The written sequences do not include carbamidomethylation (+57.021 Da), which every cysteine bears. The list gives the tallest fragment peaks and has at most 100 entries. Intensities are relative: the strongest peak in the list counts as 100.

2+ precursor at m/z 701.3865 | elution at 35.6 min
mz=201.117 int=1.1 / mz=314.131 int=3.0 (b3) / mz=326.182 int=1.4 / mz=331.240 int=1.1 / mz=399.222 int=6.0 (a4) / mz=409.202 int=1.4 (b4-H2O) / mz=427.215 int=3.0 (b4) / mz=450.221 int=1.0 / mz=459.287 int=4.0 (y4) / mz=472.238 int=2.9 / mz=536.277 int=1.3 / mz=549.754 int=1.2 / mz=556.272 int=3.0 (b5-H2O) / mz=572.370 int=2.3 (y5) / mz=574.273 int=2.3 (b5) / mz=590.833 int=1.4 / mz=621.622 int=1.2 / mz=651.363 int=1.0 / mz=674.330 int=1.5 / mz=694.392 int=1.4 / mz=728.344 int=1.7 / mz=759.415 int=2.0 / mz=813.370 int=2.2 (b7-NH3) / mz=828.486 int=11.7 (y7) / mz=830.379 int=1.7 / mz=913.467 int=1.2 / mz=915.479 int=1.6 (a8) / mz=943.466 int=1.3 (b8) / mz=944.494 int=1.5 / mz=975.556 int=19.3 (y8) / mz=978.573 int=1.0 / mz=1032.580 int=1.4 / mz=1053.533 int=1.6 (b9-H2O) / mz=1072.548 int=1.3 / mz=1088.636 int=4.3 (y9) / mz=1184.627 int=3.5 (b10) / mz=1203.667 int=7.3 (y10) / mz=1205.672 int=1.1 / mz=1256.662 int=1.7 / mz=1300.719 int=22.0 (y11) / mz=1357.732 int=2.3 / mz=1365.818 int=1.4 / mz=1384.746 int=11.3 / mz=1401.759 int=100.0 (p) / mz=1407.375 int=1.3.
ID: TPDIFQQLQLAK [99%]
Molecular formula: C64H104N16O19
Theoretical neutral mass: 1400.7664 Da
Mass error: -5.6 ppm
Matched intensity: 81%
Cleavages seen: 8 of 11
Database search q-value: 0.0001
Protein match: PH domain-containing protein (PDIGIT_LOCUS9744, A0A9W4UIK5)
Location: 355-366
Species: Periconia digitata
Order taken from the database: Q9-L10, A11-K12

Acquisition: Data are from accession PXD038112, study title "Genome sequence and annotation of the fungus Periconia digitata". The sample analysed here came from Periconia digitata. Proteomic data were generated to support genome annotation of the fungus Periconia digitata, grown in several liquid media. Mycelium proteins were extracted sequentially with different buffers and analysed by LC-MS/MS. Experimental condition: strain: Y3 (CNCM I-4278); material: mycelium. Proteolytic enzyme: trypsin. Measured on timsTOF Pro.